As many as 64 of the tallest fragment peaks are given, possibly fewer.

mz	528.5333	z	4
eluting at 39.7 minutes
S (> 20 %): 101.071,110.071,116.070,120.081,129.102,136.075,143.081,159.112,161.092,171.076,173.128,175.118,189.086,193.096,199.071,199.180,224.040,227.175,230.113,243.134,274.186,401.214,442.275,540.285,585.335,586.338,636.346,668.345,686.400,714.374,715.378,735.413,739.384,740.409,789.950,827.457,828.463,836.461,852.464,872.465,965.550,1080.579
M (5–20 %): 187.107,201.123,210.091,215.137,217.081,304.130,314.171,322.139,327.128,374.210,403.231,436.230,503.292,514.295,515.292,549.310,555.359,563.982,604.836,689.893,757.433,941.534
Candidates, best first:
#1 STDTQVTGLKDLLAQHEVR	0.99
PTMs: none; Formula: C89H151N27O32; Theoretical neutral mass: 2110.1018 Da; Explained intensity: 27%; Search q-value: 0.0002; Observed mass: 2110.104 Da; Order not fixed by the main ion series: S1-T2, D3-Q5, G8-L9
Peak identities:
* 740.41 = y13 2+
* 161.09 = a2
* 175.12 = y1
* 739.38 = y6
* 189.09 = b2
* 540.29 = y4
* 101.07 = immonium Q
* 789.95 = y14 2+
* 171.08 = b2-H2O
* 274.19 = y2
* 1080.58 = y9
* 668.35 = y5
* 852.46 = y7
* 110.07 = immonium H
* 965.55 = y8
* 403.23 = y3
* 689.89 = y12 2+
* 604.84 = y10 2+

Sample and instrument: The enzyme used for digestion was trypsin. Analysis was carried out on Q Exactive HF.